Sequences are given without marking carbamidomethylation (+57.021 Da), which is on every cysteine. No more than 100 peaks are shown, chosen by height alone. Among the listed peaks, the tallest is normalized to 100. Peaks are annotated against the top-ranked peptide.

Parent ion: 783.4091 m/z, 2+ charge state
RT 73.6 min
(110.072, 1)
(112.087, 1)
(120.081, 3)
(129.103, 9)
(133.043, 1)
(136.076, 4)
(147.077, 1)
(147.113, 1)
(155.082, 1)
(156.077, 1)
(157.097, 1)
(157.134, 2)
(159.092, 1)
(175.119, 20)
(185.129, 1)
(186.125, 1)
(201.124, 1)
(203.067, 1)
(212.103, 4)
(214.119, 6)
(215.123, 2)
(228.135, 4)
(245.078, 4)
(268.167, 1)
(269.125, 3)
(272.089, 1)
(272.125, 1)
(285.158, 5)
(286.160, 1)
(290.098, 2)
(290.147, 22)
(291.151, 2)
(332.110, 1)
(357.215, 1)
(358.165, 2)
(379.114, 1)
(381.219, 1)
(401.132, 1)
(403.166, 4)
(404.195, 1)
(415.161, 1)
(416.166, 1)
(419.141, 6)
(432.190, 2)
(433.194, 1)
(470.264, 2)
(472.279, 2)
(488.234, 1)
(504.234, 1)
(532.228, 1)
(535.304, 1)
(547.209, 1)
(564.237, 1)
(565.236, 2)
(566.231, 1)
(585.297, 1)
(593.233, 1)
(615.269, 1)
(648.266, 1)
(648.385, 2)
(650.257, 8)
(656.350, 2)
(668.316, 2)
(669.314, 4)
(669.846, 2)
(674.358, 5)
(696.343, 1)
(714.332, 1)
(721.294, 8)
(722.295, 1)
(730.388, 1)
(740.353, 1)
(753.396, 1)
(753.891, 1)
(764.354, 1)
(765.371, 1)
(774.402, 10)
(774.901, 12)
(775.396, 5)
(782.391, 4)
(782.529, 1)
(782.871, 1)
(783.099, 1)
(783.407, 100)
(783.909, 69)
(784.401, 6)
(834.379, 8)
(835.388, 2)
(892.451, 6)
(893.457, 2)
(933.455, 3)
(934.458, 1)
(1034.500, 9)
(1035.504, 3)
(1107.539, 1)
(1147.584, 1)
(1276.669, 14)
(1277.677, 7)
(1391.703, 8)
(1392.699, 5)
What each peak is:
- 175.119: y1 +R
- 290.147: y2 +D
- 674.358: y5 +LRD
- 669.846: y11++
- 228.135: b3 +AGV
- 535.304: b6 +LGH
- 648.385: b7 +L
- 892.451: b9 +ED
- 1276.669: b12 +LRD
- 1391.703: b13 +D
- 696.343: b13++
- 656.350: y5-H2O
- 774.402: prec-H2O++
- 774.901: prec-NH3++
- 783.407: prec++
- 129.103: int(GV-CO)
- 157.097: int(GV)
- 245.078: int(ED)
- 358.165: int(LED)
- 110.072: imm(H)
- 112.087: imm(R-NH3)
- 291.151: y2 13C
- 775.396: prec-NH3++ 13C
- 783.909: prec++ 13C
- 893.457: b9 13C
- 1277.677: b12 13C
- 1392.699: b13 13C
Peptide candidates:
* AGVLGHLEDLRDDR	95%
Molecular formula: C65H108N22O23; Monoisotopic mass: 1564.7958 Da; Mass error: +5.0 ppm; Intensity explained: 67%; Cleavages seen: 6 of 13; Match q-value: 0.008; Species: Nematostella vectensis; Measured neutral mass: 1564.804 Da; Stretches of unproven order: A1-V3, L4-H6, E8-D9, L10-D12

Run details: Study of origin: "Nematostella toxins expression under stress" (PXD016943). The origin of the sample is Nematostella vectensis. Digestion enzyme: trypsin. The mass spectrometer used was Q Exactive, with HCD as the fragmentation method.